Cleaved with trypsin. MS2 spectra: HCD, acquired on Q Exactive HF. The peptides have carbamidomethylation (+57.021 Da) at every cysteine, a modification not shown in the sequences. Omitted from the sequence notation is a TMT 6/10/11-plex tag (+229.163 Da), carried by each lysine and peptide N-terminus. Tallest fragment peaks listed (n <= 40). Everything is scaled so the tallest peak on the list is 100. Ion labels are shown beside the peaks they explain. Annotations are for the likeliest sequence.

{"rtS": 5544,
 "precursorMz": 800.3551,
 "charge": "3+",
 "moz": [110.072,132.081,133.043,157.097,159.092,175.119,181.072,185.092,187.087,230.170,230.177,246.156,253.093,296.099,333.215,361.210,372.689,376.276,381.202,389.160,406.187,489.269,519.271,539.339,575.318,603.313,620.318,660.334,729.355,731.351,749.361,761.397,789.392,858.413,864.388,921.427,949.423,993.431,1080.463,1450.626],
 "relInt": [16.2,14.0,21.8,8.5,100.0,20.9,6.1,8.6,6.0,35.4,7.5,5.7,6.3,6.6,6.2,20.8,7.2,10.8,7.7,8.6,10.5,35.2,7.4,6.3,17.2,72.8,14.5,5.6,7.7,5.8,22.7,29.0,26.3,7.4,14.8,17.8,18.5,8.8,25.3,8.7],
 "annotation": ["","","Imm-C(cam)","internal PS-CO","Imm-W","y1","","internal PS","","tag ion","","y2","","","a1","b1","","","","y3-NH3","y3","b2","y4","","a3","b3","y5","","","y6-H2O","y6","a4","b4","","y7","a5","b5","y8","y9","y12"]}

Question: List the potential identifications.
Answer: MQNWCPSWSEDETLCAR [99%]

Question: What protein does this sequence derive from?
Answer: Eukaryotic translation initiation factor 2A (EIF2A, Q9BY44), residues 128 to 144.

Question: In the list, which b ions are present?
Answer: b1, b2, b3, b4 and b5.

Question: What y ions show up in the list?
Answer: y1, y2, y3, y4, y5, y6, y7, y8, y9 and y12.

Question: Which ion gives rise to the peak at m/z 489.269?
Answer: The identity of the m/z 489.269 peak is b2: the first 2 residues (MQ), charge 1+.